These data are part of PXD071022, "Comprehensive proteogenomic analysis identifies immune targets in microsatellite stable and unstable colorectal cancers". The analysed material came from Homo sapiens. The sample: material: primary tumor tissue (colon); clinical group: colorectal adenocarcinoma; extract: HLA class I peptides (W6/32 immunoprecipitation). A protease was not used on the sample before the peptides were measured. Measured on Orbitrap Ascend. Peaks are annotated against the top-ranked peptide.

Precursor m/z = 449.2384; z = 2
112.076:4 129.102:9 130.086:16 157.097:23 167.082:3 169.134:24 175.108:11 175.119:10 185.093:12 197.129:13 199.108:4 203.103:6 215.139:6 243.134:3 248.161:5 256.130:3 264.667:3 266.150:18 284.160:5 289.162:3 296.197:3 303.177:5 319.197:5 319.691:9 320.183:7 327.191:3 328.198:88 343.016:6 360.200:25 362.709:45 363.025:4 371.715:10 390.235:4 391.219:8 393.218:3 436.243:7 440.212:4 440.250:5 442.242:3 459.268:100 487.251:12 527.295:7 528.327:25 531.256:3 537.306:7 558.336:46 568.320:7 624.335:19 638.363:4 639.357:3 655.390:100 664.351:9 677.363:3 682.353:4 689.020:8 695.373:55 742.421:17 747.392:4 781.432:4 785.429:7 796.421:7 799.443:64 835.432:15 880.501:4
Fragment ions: 695.37 y(7), 624.34 y(6), 130.09 y(1)-17, 185.09 b(2)-18, 175.11 a(2), 129.10 y(1)-18, 796.42 y(8), 537.31 y(5), 203.10 b(2), 319.20 y(3), 248.16 y(2), 390.24 y(4), 256.13 b(3)-18, 677.36 y(7)-18
Possible peptides:
  TTASFAATK - firm
Modifications: none | Elemental formula: C39H64N10O14 | Calculated monoisotopic mass: 896.4603 Da | Precursor mass error: +2.1 ppm | Matched intensity: 17% | Bonds covered: 7 of 8 | Protein: Protein Tob2 (TOB2, Q14106) | Position in protein: 177-185 | Species: Homo sapiens | Neutral mass: 896.462 Da
Probably mixed in: VGSPVVANR, charge 2, m/z 449.76; its peaks: 157.10 b(2), 175.12 y(1), 289.16 y(2), 360.20 y(3), 440.25 b(5), 459.27 y(4), 558.34 y(5), 655.39 y(6), 742.42 y(7), 799.44 y(8)